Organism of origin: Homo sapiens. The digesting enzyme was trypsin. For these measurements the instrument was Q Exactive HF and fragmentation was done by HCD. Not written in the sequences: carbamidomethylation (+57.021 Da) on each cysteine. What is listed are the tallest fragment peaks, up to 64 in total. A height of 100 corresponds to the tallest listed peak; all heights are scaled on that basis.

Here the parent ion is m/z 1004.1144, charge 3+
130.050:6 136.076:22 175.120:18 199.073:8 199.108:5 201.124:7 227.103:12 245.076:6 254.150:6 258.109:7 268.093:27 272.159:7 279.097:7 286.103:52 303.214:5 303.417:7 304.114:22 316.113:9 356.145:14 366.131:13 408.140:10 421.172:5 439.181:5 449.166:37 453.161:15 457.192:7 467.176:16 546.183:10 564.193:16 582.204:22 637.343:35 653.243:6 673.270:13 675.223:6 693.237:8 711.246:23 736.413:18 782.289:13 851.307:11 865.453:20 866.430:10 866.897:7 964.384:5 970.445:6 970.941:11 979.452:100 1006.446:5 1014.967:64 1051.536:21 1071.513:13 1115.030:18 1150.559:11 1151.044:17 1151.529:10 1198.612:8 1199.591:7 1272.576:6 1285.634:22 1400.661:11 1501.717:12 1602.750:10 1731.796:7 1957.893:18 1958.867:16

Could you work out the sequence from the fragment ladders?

Neutral mass 3009.321 Da (precursor m/z 1004.1144, 3+).

From a start of water plus a proton (19.018), the y ions read from the C-terminal end:
y1 175.120: +156.102 = R
y2 303.214: +128.094 = K
y? 637.343: +334.129 = a gap (residues unknown)
y? 736.413: +99.070 = V
y? 865.453: +129.040 = E
y? 1051.536: +186.083 = W
y? 1198.612: +147.076 = F
y? 1285.634: +87.022 = S
y? 1400.661: +115.027 = D
y? 1501.717: +101.056 = T
y? 1602.750: +101.033 = T
y? 1731.796: +129.046 = E
y? 1957.893: +226.097 = a gap that may be E + P (this step gives no order)
The whole peptide (MH+) lies 1052.44 above the last y ion, matching a gap (residues unknown)

b ions, from the N-terminus, starting at a proton (1.007):
b1 130.050: +129.043 = a mass that would fit E
b3 304.114: +174.064 = a mass that would fit S + S
b4 467.176: +163.062 = Y
b5 582.204: +115.028 = D
b6 711.246: +129.042 = E
b7 782.289: +71.043 = A

Given the precursor mass, the b ion at 782.289 and the y ion at 1957.893 break bonds that are 271.15 apart: a gap (residues unknown)

Sequence with mass gaps: [129.043][174.064]YDEA[271.15][226.097]ETTDSFWEV[334.129]KR.

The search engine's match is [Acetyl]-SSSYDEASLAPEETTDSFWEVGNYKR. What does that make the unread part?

- [Acetyl]-S: calculated 129.043, observed 129.043
- SS: calculated 174.064, observed 174.064
- SLA: calculated 271.153, observed 271.15
- PE: calculated 226.095, observed 226.097
- GNY: calculated 334.128, observed 334.129
Peptide mass: 3009.315 Da (calculated).

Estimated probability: 0.99
Explained peaks: y1 = 175.120, y2 = 303.214, y5 = 637.343, y6 = 736.413, y7 = 865.453, y8 = 1051.536, y9 = 1198.612, y10 = 1285.634, y11 = 1400.661, y12 = 1501.717, y13 = 1602.750, y14 = 1731.796, y16 = 1957.893, y16(2+) = 979.452, y17(2+) = 1014.967, y18(2+) = 1071.513, y19(2+) = 1115.030, y20(2+) = 1150.559, y22(2+) = 1272.576, b1 = 130.050, b3 = 304.114, b4 = 467.176, b5 = 582.204, b6 = 711.246, b7 = 782.289, y16-18(2+) = 970.445, y16-17(2+) = 970.941, y17-17(2+) = 1006.446, b2-18 = 199.073, b3-18 = 286.103, b4-18 = 449.166, b5-18 = 564.193, b6-18 = 693.237, b8-18 = 851.307, b9-18 = 964.384, a4 = 439.181, int. PE-28 = 199.108, int. SL = 201.124, int. PE = 227.103, int. DE = 245.076, int. ASL-18 = 254.150, int. ASL = 272.159, int. YD = 279.097, int. DEA = 316.113, int. PEE = 356.145, int. SYD = 366.131, int. YDE = 408.140, int. SSYD = 453.161, int. PEET = 457.192, int. PEETTD = 673.270, Y immonium = 136.076